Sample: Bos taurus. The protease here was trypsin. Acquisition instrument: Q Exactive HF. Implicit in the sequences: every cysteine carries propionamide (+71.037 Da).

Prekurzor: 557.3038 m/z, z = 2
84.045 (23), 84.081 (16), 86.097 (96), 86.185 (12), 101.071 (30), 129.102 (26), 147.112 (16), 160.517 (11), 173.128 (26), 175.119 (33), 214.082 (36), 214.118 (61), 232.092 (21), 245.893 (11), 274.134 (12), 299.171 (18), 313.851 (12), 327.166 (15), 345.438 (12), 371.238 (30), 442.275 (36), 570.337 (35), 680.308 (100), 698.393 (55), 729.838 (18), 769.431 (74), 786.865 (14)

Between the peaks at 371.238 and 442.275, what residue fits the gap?
The residue matching the gap of 71.037 is alanine (A), residue mass 71.037.

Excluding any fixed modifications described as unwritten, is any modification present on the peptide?
No, there is none to report.

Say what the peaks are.
y1+ +R 175.119
y3+ +PV 371.238
y4+ +A 442.275
y5+ +Q 570.337
y6+ +Q 698.393
y7+ +A 769.431
b3+ +GSS 232.092
b3-H2O+ 214.082
b4-H2O+ 327.166
imm(Q-NH3) 84.045
imm(L/I) 86.097
imm(Q) 101.071

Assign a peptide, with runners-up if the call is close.
- GSSLAQQAPVR (99%)

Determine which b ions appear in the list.
b3.

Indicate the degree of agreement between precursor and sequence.
Calculated m/z 557.3042 implies an error of -0.7 ppm.